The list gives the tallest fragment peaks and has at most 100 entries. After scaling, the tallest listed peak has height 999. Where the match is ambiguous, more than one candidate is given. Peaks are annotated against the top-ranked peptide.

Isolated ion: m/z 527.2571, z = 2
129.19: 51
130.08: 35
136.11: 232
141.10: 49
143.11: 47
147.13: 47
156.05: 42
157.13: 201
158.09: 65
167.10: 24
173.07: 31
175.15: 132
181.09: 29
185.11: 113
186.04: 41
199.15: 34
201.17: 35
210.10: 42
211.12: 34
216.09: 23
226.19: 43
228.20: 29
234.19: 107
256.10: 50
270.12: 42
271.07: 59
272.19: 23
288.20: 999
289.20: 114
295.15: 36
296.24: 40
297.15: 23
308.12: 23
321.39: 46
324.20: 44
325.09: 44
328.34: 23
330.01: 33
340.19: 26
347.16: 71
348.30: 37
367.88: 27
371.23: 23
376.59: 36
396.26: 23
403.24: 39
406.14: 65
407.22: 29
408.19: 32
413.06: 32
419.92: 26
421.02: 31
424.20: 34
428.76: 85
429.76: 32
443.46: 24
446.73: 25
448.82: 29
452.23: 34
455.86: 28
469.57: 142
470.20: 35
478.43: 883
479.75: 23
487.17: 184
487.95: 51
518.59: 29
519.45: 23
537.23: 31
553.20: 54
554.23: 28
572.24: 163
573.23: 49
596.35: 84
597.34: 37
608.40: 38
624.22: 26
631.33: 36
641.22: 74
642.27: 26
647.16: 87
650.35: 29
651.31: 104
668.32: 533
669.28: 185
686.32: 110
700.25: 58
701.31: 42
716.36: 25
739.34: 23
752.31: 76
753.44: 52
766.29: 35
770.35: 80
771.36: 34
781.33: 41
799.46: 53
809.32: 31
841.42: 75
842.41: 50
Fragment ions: 175.15 (y1) | 288.20 (y2) | 403.24 (y3) | 631.33 (y5) | 256.10 (b2) | 651.31 (b5) | 766.29 (b6) | 157.13 (y1-H2O) | 799.46 (y7-H3PO4) | 406.14 (b3-NH3) | 424.20 (b4-H3PO4) | 668.32 (b6-H3PO4) | 129.19 (a1) | 228.20 (a2) | 478.43 (prec-H3PO4(2+)) | 669.28 (b6-H3PO4 M+1)
Best match: RVS[Phospho]VEDLR
Estimated probability: 99%
PTMs: phosphorylation on S3 | Formula: C40H73N14O17P | Theoretical neutral mass: 1052.5016 Da | Intensity explained: 45% | Cleavages seen: 5 of 7 | Precursor neutral mass: 1052.500 Da

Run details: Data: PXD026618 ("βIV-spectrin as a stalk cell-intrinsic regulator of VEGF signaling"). Species: Mus musculus. Experimental condition: material: endothelial cells; extract: phosphopeptide enrichment, TiO2. Source instrument: Orbitrap Fusion Lumos. Expect fragment mass errors of up to 0.5 m/z.